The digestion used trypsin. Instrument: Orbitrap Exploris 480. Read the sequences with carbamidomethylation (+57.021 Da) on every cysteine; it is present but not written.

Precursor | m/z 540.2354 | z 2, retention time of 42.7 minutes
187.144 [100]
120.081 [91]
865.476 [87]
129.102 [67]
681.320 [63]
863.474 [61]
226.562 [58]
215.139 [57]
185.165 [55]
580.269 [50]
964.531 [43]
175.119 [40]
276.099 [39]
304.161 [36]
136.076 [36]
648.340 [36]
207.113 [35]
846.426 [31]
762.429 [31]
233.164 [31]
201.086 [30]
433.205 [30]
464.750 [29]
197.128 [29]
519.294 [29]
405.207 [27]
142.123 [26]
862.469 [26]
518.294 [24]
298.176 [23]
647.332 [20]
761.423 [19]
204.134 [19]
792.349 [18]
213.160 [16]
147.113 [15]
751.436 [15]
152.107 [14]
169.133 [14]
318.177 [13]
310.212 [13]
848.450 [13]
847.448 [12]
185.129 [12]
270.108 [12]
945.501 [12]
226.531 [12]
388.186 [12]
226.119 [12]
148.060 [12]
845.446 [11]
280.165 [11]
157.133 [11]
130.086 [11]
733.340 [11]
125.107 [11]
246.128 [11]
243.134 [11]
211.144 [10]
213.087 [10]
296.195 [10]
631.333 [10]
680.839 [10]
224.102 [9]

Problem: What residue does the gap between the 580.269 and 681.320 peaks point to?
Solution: It works out to 101.051, which fits threonine (T) (residue mass 101.048).

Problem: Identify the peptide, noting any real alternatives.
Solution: [-17.0265]-QSAETFEER 0.99

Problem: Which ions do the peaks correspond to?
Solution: 120.081 = immonium F | 681.320 = y5 | 580.269 = y4 | 175.119 = y1 | 304.161 = y2 | 433.205 = y3 | 792.349 = y6-18 | 270.108 = b3

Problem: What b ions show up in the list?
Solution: b3.

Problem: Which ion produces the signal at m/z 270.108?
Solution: The peak at m/z 270.108 is b3: the first 3 residues (QSA), charge 1+.

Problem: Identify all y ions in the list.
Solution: y1, y2, y3, y4 and y5.